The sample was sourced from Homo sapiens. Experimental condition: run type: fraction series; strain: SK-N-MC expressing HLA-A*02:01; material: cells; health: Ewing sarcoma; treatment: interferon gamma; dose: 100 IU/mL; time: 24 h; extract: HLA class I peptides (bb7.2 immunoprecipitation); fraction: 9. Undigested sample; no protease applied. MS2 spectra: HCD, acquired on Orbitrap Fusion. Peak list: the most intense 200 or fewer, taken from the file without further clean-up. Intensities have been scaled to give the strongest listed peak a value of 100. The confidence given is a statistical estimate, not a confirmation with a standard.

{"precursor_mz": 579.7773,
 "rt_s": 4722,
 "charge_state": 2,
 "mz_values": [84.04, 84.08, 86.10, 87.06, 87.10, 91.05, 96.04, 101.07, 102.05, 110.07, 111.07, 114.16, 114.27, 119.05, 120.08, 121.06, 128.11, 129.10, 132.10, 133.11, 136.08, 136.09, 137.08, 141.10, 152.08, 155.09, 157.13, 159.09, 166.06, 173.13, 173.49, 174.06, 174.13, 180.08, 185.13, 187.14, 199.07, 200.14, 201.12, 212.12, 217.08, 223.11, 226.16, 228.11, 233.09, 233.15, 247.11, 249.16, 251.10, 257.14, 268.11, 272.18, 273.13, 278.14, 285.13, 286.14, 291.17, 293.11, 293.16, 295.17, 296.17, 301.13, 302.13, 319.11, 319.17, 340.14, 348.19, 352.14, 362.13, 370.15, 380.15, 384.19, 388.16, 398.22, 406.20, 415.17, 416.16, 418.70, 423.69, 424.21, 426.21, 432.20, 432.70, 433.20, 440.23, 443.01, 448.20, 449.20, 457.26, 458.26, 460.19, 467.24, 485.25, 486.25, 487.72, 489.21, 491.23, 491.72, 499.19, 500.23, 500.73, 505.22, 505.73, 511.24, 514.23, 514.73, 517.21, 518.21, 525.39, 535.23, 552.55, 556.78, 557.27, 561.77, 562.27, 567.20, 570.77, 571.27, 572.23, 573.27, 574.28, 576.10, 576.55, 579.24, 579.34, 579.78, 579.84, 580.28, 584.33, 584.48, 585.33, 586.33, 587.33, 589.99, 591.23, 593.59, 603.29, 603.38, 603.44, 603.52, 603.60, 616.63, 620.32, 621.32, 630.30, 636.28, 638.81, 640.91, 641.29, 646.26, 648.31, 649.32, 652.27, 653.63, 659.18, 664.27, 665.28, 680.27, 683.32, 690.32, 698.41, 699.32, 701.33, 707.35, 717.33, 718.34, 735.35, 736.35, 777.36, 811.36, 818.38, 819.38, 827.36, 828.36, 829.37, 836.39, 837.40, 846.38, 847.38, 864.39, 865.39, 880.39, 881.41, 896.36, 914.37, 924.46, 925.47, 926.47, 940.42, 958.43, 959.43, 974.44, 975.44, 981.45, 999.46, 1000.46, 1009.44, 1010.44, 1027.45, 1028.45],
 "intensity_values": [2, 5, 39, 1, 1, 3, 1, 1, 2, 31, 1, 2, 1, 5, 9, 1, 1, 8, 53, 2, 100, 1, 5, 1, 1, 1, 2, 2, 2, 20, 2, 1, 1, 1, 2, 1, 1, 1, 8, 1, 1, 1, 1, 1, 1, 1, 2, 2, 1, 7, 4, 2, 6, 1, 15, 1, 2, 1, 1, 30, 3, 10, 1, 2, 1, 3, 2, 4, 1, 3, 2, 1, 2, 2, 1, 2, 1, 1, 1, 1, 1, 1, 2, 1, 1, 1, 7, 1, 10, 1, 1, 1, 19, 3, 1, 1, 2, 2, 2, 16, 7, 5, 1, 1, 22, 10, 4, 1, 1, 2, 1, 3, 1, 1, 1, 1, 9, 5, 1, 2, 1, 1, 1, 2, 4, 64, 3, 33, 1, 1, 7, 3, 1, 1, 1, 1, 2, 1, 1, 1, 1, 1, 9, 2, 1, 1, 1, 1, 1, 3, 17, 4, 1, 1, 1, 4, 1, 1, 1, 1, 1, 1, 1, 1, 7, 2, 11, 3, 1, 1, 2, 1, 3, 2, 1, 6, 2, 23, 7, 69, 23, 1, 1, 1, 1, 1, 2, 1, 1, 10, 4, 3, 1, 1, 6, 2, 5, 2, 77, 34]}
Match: SLFHYSEYL (firm, 99%)
Molecular formula: C56H75N11O16
Share of listed intensity explained: 82%
Protein match: Protein-S-isoprenylcysteine O-methyltransferase (ICMT, O60725)
Order taken from the database: S1-L2
Ion assignments: 132.10 y(1), 295.17 y(2), 424.21 y(3), 511.24 y(4), 811.36 y(6), 958.43 y(7), 201.12 b(2), 348.19 b(3), 485.25 b(4), 648.31 b(5), 735.35 b(6), 864.39 b(7), 432.70 b(7)^2, 1027.45 b(8), 514.23 b(8)^2, 406.20 y(3)-H2O, 940.42 y(7)-H2O, 467.24 b(4)-H2O, 630.30 b(5)-H2O, 717.33 b(6)-H2O, 846.38 b(7)-H2O, 423.69 b(7)-H2O^2, 1009.44 b(8)-H2O, 505.22 b(8)-H2O^2, 173.13 a(2), 457.26 a(4), 620.32 a(5), 707.35 a(6), 836.39 a(7), 999.46 a(8), 570.77 precursor-H2O^2, 579.78 precursor^2, 199.07 int SE-H2O, 217.08 int SE, 223.11 int YS-CO, 233.09 int YS-H2O, 251.10 int YS, 257.14 int FH-CO, 273.13 int HY-CO, 285.13 int FH, 293.11 int EY, 301.13 int HY, 362.13 int YSE-H2O, 370.15 int HYS-H2O, 380.15 int YSE, 388.16 int HYS, 398.22 int LFH, 448.20 int FHY, 517.21 int HYSE, 535.23 int FHYS, 84.04 imm(E-H2O), 86.10 imm(L/I), 102.05 imm(E), 110.07 imm(H), 120.08 imm(F), 136.08 imm(Y), 87.10 imm(L/I) 13C, 111.07 imm(H) 13C, 133.11 y(1) 13C, 137.08 imm(Y) 13C, 174.13 a(2) 13C, 286.14 int FH 13C, 296.17 y(2) 13C, 302.13 int HY 13C, 433.20 b(7)^2 13C, 449.20 int FHY 13C, 458.26 a(4) 13C, 486.25 b(4) 13C, 505.73 b(8)-H2O^2 13C, 514.73 b(8)^2 13C, 518.21 int HYSE 13C, 571.27 precursor-H2O^2 13C, 580.28 precursor^2 13C, 621.32 a(5) 13C, 649.32 b(5) 13C, 718.34 b(6)-H2O 13C, 736.35 b(6) 13C, 837.40 a(7) 13C, 847.38 b(7)-H2O 13C, 865.39 b(7) 13C, 959.43 y(7) 13C, 1000.46 a(8) 13C, 1010.44 b(8)-H2O 13C, 1028.45 b(8) 13C